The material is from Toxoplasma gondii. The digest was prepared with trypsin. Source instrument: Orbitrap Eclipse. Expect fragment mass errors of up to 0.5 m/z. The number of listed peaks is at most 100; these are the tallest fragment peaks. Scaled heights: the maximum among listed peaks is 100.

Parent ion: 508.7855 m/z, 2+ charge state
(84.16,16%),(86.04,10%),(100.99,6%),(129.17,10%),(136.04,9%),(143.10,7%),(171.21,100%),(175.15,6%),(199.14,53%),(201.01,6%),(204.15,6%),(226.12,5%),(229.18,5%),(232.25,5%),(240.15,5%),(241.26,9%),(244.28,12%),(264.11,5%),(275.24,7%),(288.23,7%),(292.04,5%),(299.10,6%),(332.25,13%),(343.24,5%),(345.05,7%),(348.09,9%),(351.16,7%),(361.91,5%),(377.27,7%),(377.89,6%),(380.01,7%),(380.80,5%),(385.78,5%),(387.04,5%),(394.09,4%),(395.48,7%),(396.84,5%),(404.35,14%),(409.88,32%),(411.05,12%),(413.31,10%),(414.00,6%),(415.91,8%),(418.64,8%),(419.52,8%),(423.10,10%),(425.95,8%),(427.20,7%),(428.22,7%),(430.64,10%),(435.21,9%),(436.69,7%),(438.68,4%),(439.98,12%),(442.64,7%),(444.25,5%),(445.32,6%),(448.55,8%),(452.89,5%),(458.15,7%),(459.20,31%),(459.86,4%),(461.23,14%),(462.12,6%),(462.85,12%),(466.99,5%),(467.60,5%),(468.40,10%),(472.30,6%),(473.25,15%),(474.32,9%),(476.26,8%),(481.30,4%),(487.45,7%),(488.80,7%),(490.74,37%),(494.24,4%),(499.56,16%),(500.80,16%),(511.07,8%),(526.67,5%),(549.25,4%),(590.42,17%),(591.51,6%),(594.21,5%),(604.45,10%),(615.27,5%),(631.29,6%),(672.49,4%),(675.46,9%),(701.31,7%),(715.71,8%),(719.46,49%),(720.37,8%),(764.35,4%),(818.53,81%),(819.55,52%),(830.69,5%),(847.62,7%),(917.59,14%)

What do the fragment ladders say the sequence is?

The 2+ precursor at m/z 508.7855 corresponds to a neutral mass of 1015.556 Da.

y ladder (C-terminus first), start = water + proton (19.018):
y2 204.15: +185.13 = a gap, perhaps A + N, or G + K/Q
y3 332.25: +128.10 = K/Q
y4 461.23: +128.98 = E
y5 590.42: +129.19 = E
y6 719.46: +129.04 = E
y7 818.53: +99.07 = V
y8 917.59: +99.06 = V
End of the y ladder to MH+: 98.97 = V

Result: VVVEEE(K/Q){185.13}, incomplete where a mass is shown.

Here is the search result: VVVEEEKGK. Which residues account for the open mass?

GK weighs 185.116, for the gap of 185.13.
Calculated mass 1015.555 Da; observed 1015.556 Da.

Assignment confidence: 99%
Matched peaks: 129.17 y1-H2O, 171.21 a2, 199.14 b2, 204.15 y2, 332.25 y3, 409.88 y7^2, 459.20 y8^2, 461.23 y4, 462.12 y4 iso1, 590.42 y5, 591.51 y5 iso1, 719.46 y6, 720.37 y6 iso1, 818.53 y7, 819.55 y7 iso1, 917.59 y8